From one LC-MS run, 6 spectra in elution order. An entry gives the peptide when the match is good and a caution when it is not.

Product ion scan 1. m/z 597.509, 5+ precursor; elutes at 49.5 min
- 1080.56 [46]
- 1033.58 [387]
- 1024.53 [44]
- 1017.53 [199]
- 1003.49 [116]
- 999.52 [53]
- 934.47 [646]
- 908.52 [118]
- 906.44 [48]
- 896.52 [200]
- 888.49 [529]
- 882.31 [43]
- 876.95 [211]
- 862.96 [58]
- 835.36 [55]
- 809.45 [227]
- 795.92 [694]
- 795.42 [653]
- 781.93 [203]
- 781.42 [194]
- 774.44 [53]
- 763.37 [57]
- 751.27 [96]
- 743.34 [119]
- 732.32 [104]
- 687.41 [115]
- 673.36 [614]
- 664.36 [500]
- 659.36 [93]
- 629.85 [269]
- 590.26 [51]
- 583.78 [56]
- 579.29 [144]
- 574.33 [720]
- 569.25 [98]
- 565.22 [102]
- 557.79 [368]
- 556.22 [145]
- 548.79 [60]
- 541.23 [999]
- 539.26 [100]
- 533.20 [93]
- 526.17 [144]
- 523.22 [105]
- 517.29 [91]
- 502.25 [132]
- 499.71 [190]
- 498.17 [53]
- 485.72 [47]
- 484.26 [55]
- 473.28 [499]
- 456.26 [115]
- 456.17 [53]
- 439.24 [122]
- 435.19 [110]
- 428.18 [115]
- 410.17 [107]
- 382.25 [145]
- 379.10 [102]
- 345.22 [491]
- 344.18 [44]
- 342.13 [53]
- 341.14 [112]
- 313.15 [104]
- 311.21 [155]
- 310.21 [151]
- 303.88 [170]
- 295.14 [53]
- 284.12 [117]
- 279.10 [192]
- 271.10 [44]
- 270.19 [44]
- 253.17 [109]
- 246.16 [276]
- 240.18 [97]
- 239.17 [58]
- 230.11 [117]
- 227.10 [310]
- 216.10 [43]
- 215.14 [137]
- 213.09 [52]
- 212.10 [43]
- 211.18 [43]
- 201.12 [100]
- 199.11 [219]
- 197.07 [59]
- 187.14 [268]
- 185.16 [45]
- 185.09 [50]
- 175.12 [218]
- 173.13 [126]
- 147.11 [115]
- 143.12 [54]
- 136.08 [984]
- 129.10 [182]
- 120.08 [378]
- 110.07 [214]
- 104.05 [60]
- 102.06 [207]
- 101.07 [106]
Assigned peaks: 175.12 y1, 246.16 y2, 345.22 y3, 473.28 y4, 574.33 y5, 687.41 y6, 774.44 y7, 888.49 y9, 1017.53 y10, 557.79 y11(2+), 270.19 b2, 896.52 b8, 1033.58 b9, 517.29 b9(2+), 629.85 b11(2+), 673.36 b12(2+), 795.42 b14(2+), 876.95 b15(2+), 934.47 b16(2+), 456.26 y4-NH3, 999.52 y10-H2O, 548.79 y11-H2O(2+), 253.17 b2-NH3, 664.36 b12-H2O(2+), 173.13 internal SL-CO, 185.09 internal SP, 187.14 internal LT-CO, 199.11 internal PE-CO, 201.12 internal SL, 212.10 internal TQ-H2O, 213.09 internal DP, 215.14 internal LT, 216.10 internal QS, 227.10 internal PE, 230.11 internal TQ, 279.10 internal YD, 284.12 internal PEG, 295.14 internal PQS-H2O, 313.15 internal PQS, 341.14 internal PEGG, 342.13 internal DPE, 428.18 internal PEGGS, 523.22 internal PFYD, 101.07 immonium Q, 102.06 immonium E, 110.07 immonium H, 120.08 immonium F, 136.08 immonium Y, 795.92 b14(2+) M+1
Possible sequences:
- IRPLTSLDHPQSPFYDPEGGSITQVAR with an M+2 precursor (prob. 0.99)
Protein: Spondin-1 (SPON1, Q9HCB6) | Measured neutral mass: 2982.509 Da (M+2 peak)

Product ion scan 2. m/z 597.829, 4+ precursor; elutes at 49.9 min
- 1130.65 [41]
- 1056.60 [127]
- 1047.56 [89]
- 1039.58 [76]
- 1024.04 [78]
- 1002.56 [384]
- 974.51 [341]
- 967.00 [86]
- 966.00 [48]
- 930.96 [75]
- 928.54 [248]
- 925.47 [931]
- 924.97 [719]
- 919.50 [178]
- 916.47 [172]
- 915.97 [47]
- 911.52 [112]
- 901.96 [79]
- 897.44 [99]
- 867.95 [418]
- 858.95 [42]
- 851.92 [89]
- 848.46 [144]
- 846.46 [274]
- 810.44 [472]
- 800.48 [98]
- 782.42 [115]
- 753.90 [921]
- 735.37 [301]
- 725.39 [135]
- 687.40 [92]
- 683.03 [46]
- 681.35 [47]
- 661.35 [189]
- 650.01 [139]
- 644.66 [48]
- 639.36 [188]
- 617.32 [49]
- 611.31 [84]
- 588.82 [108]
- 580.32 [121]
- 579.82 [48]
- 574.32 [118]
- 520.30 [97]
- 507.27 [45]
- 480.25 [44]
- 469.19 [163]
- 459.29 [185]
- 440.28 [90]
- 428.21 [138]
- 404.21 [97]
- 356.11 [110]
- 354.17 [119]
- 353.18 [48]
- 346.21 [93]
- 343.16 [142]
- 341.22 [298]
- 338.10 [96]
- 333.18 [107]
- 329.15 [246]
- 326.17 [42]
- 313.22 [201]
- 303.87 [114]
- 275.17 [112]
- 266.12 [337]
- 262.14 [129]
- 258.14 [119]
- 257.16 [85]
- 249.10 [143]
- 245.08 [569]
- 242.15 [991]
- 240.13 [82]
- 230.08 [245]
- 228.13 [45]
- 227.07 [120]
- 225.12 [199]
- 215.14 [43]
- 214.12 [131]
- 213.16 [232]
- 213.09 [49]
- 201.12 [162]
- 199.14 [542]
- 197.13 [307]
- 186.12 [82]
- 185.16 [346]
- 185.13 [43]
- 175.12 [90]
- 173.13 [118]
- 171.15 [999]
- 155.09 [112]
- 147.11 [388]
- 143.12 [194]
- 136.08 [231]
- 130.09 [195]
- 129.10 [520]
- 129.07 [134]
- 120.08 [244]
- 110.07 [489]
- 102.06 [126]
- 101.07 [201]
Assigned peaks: 147.11 y1, 262.14 y2, 333.18 y3, 404.21 y4, 661.35 y7, 846.46 y9, 1002.56 y11, 1130.65 y12, 639.36 y13(2+), 725.39 y15(2+), 753.90 y16(2+), 810.44 y17(2+), 867.95 y18(2+), 924.97 y19(2+), 974.51 y20(2+), 650.01 y20(3+), 1024.04 y21(2+), 683.03 y21(3+), 129.07 b2, 242.15 b3, 341.22 b4, 440.28 b5, 129.10 y1-H2O, 130.09 y1-NH3, 858.95 y18-H2O(2+), 915.97 y19-H2O(2+), 916.47 y19-NH3(2+), 966.00 y20-NH3(2+), 101.07 a2, 313.22 a4, 214.12 internal GVG, 228.13 internal LGG, 230.08 internal GGD, 240.13 internal GSL-H2O, 258.14 internal GSL, 329.15 internal VND, 343.16 internal NDL, 428.21 internal VVND, 120.08 immonium F, 925.47 y19(2+) M+1
Possible sequences:
- GALVVVNDLGGDFKGVGKGSLAADK with an M+1 precursor (prob. 0.99)
Protein: Peroxisomal multifunctional enzyme type 2 (HSD17B4, P51659) | Measured neutral mass: 2387.287 Da (M+1 peak)

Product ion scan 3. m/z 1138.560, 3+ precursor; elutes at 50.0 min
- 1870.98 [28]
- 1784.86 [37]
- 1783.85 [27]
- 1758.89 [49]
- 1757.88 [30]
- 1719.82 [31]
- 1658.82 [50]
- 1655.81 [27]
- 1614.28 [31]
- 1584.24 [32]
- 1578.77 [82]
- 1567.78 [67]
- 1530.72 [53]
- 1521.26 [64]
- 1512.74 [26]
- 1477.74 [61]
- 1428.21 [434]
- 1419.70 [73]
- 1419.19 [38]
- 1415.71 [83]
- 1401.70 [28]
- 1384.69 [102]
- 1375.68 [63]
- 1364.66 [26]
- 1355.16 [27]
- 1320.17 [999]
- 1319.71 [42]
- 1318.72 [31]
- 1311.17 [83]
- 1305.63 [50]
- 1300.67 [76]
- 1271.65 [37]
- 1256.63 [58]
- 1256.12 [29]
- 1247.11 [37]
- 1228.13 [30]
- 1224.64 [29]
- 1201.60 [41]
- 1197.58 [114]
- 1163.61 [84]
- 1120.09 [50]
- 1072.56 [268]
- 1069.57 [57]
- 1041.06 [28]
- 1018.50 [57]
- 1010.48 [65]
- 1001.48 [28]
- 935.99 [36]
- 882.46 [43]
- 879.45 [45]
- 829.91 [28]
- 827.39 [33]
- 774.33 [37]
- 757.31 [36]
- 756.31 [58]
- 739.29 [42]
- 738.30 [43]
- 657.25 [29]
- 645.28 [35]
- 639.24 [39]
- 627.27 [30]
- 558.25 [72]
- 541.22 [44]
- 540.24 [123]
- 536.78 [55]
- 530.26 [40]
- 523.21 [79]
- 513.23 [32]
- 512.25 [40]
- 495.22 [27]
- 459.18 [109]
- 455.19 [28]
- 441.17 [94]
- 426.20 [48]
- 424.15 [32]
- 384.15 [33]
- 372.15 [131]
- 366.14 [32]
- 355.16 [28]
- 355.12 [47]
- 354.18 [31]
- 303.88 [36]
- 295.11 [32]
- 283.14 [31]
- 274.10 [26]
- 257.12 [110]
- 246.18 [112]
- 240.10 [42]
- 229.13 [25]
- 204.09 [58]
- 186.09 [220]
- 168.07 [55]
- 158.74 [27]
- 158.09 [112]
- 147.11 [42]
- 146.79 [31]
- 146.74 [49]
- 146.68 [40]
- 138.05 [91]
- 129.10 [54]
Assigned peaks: 147.11 y1, 246.18 y2, 1072.56 y9, 536.78 y9(2+), 1201.60 y10, 1300.67 y11, 1415.71 y12, 1530.72 y13, 1658.82 y14, 829.91 y14(2+), 1757.88 y15, 879.45 y15(2+), 1870.98 y16, 935.99 y16(2+), 1041.06 y18(2+), 1069.57 y19(2+), 1120.09 y20(2+), 1163.61 y21(2+), 1228.13 y22(2+), 1271.65 y23(2+), 1320.17 y24(2+), 1384.69 y25(2+), 1428.21 y26(2+), 1477.74 y27(2+), 1521.26 y28(2+), 1578.77 y29(2+), 1614.28 y30(2+), 186.09 b2, 257.12 b3, 372.15 b4, 459.18 b5, 558.25 b6, 645.28 b7, 774.33 b8, 1584.24 b30(2+), 129.10 y1-H2O, 1311.17 y24-H2O(2+), 1375.68 y25-H2O(2+), 1419.19 y26-H2O(2+), 1419.70 y26-NH3(2+), 240.10 b3-NH3, 355.12 b4-NH3, 441.17 b5-H2O, 540.24 b6-H2O, 541.22 b6-NH3, 627.27 b7-H2O, 756.31 b8-H2O, 757.31 b8-NH3, 158.09 a2, 229.13 a3, 530.26 a6, 274.10 internal ADS, 1758.89 y15 M+1
Possible sequences:
- NAADSVSEPSESTGPIIVKDDVEPPRVMMDVK with an M+1 precursor (prob. 0.99)
Protein: Titin (TTN, Q8WZ42) | Measured neutral mass: 3412.658 Da (M+1 peak)

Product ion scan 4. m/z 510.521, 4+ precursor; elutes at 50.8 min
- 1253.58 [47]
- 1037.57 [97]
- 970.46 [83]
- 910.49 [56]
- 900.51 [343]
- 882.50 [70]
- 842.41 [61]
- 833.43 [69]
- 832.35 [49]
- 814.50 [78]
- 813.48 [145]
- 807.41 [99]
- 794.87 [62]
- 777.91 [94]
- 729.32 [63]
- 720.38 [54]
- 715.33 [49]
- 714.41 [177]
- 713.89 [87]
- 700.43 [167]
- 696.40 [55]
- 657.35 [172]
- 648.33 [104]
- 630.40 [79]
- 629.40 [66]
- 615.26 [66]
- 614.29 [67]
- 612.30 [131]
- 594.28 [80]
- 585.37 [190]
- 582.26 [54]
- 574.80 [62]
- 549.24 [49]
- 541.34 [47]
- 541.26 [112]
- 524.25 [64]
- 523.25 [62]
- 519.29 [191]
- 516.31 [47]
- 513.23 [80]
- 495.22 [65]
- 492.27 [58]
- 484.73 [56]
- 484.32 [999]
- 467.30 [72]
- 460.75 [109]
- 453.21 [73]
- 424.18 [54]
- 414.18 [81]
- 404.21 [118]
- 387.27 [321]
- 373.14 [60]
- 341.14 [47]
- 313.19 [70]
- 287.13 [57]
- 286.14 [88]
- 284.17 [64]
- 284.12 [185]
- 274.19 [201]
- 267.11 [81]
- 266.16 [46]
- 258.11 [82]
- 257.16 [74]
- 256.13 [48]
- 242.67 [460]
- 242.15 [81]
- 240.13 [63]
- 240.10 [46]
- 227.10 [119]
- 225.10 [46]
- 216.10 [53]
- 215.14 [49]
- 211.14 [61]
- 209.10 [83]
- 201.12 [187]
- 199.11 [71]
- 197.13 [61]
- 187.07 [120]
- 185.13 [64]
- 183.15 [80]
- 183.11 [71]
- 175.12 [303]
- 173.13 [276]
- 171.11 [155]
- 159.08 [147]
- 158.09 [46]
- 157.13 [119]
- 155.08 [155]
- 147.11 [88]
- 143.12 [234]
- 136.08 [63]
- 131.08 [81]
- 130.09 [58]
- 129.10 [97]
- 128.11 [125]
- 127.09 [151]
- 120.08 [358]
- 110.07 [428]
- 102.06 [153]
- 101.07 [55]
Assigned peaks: 175.12 y1, 274.19 y2, 387.27 y3, 484.32 y4, 242.67 y4(2+), 585.37 y5, 714.41 y6, 813.48 y7, 900.51 y8, 1037.57 y9, 519.29 y9(2+), 657.35 y11(2+), 713.89 y12(2+), 777.91 y14(2+), 201.12 b2, 541.26 b6, 612.30 b7, 158.09 y1-NH3, 257.16 y2-NH3, 467.30 y4-NH3, 696.40 y6-H2O, 882.50 y8-H2O, 574.80 y10-H2O(2+), 648.33 y11-H2O(2+), 833.43 y15-H2O(2+), 183.11 b2-H2O, 240.13 b3-H2O, 523.25 b6-H2O, 594.28 b7-H2O, 173.13 a2, 127.09 internal GP-CO, 131.08 internal TG-CO, 155.08 internal GP, 157.13 internal AL-CO, 159.08 internal TG, 171.11 internal TP-CO, 183.15 internal PL-CO, 185.13 internal AL, 187.07 internal EG, 199.11 internal TP, 211.14 internal PL, 225.10 internal HS, 227.10 internal PE, 240.10 internal EGA-H2O, 242.15 internal GAL, 256.13 internal TGP, 258.11 internal EGA, 267.11 internal EH, 284.12 internal GPE, 341.14 internal GPEG, 414.18 internal FEH, 453.21 internal EHSV, 102.06 immonium E, 110.07 immonium H, 120.08 immonium F
Possible sequences:
- VTGPEGALFEHSVETPLVR with an M+1 precursor (prob. 0.99)
Protein: Gamma-sarcoglycan (SGCG, Q13326) | Measured neutral mass: 2038.055 Da (M+1 peak)

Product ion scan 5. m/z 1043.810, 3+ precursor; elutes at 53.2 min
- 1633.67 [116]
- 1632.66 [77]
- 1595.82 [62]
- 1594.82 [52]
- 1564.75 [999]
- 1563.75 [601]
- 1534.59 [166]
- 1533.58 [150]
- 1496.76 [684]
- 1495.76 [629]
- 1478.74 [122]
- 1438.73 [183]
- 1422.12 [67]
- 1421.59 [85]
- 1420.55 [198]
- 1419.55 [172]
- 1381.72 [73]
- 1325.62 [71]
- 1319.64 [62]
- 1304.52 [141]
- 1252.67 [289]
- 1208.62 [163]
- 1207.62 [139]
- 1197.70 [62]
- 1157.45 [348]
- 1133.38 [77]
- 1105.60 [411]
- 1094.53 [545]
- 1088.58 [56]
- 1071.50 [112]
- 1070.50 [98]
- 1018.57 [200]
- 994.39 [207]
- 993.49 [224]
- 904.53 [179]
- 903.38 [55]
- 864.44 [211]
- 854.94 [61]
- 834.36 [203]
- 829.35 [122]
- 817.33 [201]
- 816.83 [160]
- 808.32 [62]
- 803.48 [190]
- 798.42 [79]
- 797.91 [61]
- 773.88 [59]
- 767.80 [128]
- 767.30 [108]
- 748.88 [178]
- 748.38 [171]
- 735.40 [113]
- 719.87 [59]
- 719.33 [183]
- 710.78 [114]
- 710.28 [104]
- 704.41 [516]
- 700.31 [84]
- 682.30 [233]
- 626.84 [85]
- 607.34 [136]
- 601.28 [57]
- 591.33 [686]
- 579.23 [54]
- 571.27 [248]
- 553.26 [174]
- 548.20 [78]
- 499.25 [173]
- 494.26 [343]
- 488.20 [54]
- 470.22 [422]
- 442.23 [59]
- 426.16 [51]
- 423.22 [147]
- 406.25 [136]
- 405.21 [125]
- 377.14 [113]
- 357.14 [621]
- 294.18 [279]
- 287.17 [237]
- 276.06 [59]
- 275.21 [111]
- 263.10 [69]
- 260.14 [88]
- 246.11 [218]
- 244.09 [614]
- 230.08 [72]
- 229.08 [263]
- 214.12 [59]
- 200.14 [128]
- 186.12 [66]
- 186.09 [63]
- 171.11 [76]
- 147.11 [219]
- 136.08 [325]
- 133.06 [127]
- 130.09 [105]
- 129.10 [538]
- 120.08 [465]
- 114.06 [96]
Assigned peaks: 147.11 y1, 275.21 y2, 406.25 y3, 591.33 y5, 704.41 y6, 803.48 y7, 904.53 y8, 1018.57 y9, 1105.60 y10, 1252.67 y11, 626.84 y11(2+), 1381.72 y12, 1438.73 y13, 719.87 y13(2+), 1495.76 y14, 748.38 y14(2+), 1594.82 y15, 797.91 y15(2+), 854.94 y16(2+), 200.14 b2, 287.17 b3, 499.25 b5, 719.33 b7, 834.36 b8, 994.39 b9, 1157.45 b10, 579.23 b10(2+), 1304.52 b11, 1419.55 b12, 710.28 b12(2+), 1533.58 b13, 767.30 b13(2+), 1632.66 b14, 816.83 b14(2+), 129.10 y1-H2O, 130.09 y1-NH3, 1478.74 y14-NH3, 817.33 b8-NH3, 808.32 b14-NH3(2+), 171.11 internal IG, 186.09 internal GQ, 186.12 internal NV-CO, 214.12 internal NV, 230.08 internal DN, 244.09 internal GGE, 260.14 internal MK, 263.10 internal FD, 276.06 internal DC[Carbamidomethyl], 357.14 internal SPDG, 377.14 internal FDN, 426.16 internal YFD, 548.20 internal PDGYD, 120.08 immonium F, 136.08 immonium Y, 710.78 b12(2+) M+1, 748.88 y14(2+) M+1, 767.80 b13(2+) M+1, 798.42 y15(2+) M+1, 1420.55 b12 M+1, 1496.76 y14 M+1, 1534.59 b13 M+1, 1595.82 y15 M+1, 1633.67 b14 M+1
Possible sequences:
- KASPDGYDC[Carbamidomethyl]YFDNVGGEFSNTVIGQMKK with an M+2 precursor (prob. 0.99)
Protein: Prostaglandin reductase 1 (PTGR1, Q14914) | Measured neutral mass: 3128.408 Da (M+2 peak)

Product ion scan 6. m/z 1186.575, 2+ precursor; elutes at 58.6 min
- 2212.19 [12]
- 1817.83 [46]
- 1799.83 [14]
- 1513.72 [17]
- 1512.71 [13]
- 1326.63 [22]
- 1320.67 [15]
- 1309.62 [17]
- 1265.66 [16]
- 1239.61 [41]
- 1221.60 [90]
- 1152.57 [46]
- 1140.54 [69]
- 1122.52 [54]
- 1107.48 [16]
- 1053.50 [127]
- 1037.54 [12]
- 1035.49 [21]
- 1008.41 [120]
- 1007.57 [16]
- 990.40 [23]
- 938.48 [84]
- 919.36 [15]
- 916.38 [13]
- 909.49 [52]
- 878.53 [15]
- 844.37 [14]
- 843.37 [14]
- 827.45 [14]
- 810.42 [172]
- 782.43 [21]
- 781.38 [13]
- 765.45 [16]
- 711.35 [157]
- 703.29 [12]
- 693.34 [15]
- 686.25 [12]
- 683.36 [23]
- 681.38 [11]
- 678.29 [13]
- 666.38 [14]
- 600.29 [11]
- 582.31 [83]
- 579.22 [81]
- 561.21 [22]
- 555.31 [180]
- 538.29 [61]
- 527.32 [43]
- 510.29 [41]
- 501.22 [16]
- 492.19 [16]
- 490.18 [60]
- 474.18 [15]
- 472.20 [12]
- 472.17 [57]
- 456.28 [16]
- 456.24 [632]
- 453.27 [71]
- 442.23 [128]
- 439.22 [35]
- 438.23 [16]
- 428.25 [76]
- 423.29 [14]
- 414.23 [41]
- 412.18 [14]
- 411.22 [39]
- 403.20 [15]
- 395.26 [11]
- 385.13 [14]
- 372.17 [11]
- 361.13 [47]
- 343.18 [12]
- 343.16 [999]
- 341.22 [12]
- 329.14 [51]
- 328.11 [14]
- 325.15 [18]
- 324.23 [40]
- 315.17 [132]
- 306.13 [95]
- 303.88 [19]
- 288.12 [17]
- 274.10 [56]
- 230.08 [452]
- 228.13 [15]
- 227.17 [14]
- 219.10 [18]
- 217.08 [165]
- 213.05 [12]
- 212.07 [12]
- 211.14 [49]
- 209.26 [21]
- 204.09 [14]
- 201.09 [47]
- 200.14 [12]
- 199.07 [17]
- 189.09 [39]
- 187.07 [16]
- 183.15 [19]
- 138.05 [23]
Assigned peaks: 219.10 y2, 306.13 y3, 492.19 y5, 579.22 y6, 678.29 y7, 1008.41 y10, 1107.48 y11, 1817.83 y17, 230.08 b2, 343.16 b3, 456.24 b4, 555.31 b5, 765.45 b7, 878.53 b8, 1007.57 b9, 1265.66 b11, 201.09 y2-H2O, 288.12 y3-H2O, 474.18 y5-H2O, 561.21 y6-H2O, 990.40 y10-H2O, 1799.83 y17-H2O, 212.07 b2-H2O, 213.05 b2-NH3, 325.15 b3-H2O, 438.23 b4-H2O, 439.22 b4-NH3, 538.29 b5-NH3, 315.17 a3, 428.25 a4, 527.32 a5, 183.15 internal PI-CO, 187.07 internal GE, 189.09 internal ES-CO, 199.07 internal ES-H2O, 200.14 internal NL-CO, 211.14 internal PI, 217.08 internal ES, 227.17 internal LI, 228.13 internal NL, 274.10 internal SGE, 324.23 internal PIL, 341.22 internal NLI, 361.13 internal SGES, 372.17 internal LEE, 423.29 internal LIVP, 453.27 internal PILE, 472.20 internal EVQN[Deamidated], 501.22 internal LEEE, 582.31 internal PILEE, 711.35 internal PILEEE
Possible sequences:
- DNLIVPILEEEVQN[Deamidated]SVSGESEA (prob. 0.60)
- DNLIVPILEEEVQ[Deamidated]NSVSGESEA (prob. 0.35)
Protein: MOB-like protein phocein (MOB4, Q9Y3A3) | Measured neutral mass: 2371.135 Da

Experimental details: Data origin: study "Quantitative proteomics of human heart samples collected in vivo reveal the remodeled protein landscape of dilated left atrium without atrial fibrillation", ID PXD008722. The sample under study is from Homo sapiens. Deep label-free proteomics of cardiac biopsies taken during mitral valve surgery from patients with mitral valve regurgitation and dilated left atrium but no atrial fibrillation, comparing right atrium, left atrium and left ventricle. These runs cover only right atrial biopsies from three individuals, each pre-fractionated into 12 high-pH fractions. Sample conditions: material: right atrium biopsy; clinical group: mitral valve regurgitation; fraction: 3. Protein cleavage by trypsin. How were the spectra acquired? On Q Exactive, using HCD.